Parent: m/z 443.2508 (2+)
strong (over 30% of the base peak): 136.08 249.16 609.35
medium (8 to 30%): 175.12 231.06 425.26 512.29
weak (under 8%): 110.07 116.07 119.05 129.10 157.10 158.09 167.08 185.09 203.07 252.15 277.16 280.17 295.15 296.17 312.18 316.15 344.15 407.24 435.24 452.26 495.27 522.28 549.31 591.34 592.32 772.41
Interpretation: LYPSIHR
Confidence: 0.99
PTMs: none | Chemical formula: C41H64N12O10 | Monoisotopic mass: 884.4868 Da | Error: +0.2 ppm | Explained intensity: 91% | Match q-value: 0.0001 | Protein match: Glucose-6-phosphate 1-dehydrogenase (zwf, P54547)
Ions assigned:
m/z 609.35: y(5)
m/z 136.08: imm. Y
m/z 249.16: a(2)
m/z 512.29: y(4)
m/z 175.12: y(1)
m/z 425.26: y(3)
m/z 312.18: y(2)
m/z 592.32: y(5)-NH3
m/z 185.09: int(PS)
m/z 157.10: int(PS-CO)
m/z 277.16: b(2)
m/z 110.07: imm. H
m/z 295.15: y(2)-NH3
m/z 591.34: y(5)-H2O
m/z 772.41: y(6)
m/z 435.24: int(PSIH)
m/z 158.09: y(1)-NH3
m/z 296.17: y(5)-H2O(2+)
m/z 167.08: int(PS-H2O)
m/z 495.27: y(4)-NH3

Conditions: Origin (species): Bacillus subtilis subsp. subtilis str. 168. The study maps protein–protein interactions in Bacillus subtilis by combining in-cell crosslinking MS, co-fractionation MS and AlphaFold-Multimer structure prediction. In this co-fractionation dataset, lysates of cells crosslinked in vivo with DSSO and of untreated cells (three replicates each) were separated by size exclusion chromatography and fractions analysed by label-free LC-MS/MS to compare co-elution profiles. Protease: trypsin. The instrument used was Q Exactive.